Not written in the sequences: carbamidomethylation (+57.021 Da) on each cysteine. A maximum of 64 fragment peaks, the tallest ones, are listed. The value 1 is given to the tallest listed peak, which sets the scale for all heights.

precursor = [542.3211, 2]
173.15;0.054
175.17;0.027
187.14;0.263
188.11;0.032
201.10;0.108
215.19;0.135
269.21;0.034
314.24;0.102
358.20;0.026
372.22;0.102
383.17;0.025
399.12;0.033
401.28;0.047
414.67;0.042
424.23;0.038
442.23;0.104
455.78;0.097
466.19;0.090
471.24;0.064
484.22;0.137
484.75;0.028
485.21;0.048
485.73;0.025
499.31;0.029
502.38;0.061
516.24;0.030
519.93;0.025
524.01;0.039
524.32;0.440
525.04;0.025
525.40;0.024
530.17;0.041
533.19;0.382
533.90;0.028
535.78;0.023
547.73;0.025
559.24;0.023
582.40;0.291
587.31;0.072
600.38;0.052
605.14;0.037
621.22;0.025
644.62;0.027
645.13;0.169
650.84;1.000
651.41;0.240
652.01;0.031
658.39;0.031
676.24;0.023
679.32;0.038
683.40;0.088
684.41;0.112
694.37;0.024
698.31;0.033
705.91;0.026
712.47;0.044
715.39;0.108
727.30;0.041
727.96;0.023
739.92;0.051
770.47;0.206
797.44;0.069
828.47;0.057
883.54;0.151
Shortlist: {"SLLSTPLPGAK": "99%"}
Modified residues: none
Elemental formula: C49H86N12O15
Calculated mass: 1082.6336 Da
Error: -5.5 ppm
Intensity explained: 34%
Bonds covered: 5 of 10
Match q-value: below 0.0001
Protein match: Rab-GAP TBC domain-containing protein (AB1Y20_022268, A0AB34JGK5)
Location: 950-960
Neutral mass: 1082.628 Da
Explained peaks:
173.15;0.054 (a2)
175.17;0.027 (?)
187.14;0.263 (?)
188.11;0.032 (?)
201.10;0.108 (b2)
215.19;0.135 (?)
269.21;0.034 (?)
314.24;0.102 (b3)
358.20;0.026 (?)
372.22;0.102 (y4)
383.17;0.025 (b4-H2O)
399.12;0.033 (?)
401.28;0.047 (b4)
414.67;0.042 (?)
424.23;0.038 (?)
442.23;0.104 (y9++)
455.78;0.097 (?)
466.19;0.090 (?)
471.24;0.064 (?)
484.22;0.137 (b5-H2O)
484.75;0.028 (?)
485.21;0.048 (?)
485.73;0.025 (?)
499.31;0.029 (?)
502.38;0.061 (b5)
516.24;0.030 (?)
519.93;0.025 (?)
524.01;0.039 (?)
524.32;0.440 (?)
525.04;0.025 (?)
525.40;0.024 (?)
530.17;0.041 (?)
533.19;0.382 (parent-H2O++)
533.90;0.028 (?)
535.78;0.023 (?)
547.73;0.025 (?)
559.24;0.023 (?)
582.40;0.291 (y6)
587.31;0.072 (?)
600.38;0.052 (?)
605.14;0.037 (?)
621.22;0.025 (?)
644.62;0.027 (?)
645.13;0.169 (?)
650.84;1.000 (?)
651.41;0.240 (?)
652.01;0.031 (?)
658.39;0.031 (?)
676.24;0.023 (?)
679.32;0.038 (?)
683.40;0.088 (y7)
684.41;0.112 (a7)
694.37;0.024 (b7-H2O)
698.31;0.033 (?)
705.91;0.026 (?)
712.47;0.044 (b7)
715.39;0.108 (?)
727.30;0.041 (?)
727.96;0.023 (?)
739.92;0.051 (?)
770.47;0.206 (y8)
797.44;0.069 (?)
828.47;0.057 (?)
883.54;0.151 (y9)

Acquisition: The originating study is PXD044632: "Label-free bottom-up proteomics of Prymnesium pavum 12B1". In terms of species, the sample is from Prymnesium parvum. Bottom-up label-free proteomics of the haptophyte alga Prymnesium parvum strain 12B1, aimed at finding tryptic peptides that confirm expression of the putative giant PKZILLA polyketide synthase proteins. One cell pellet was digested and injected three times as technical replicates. Digestion enzyme: trypsin. MS instrument: Orbitrap Fusion | fragmentation: CID. Fragment masses are of low resolution, good to about 0.5 m/z.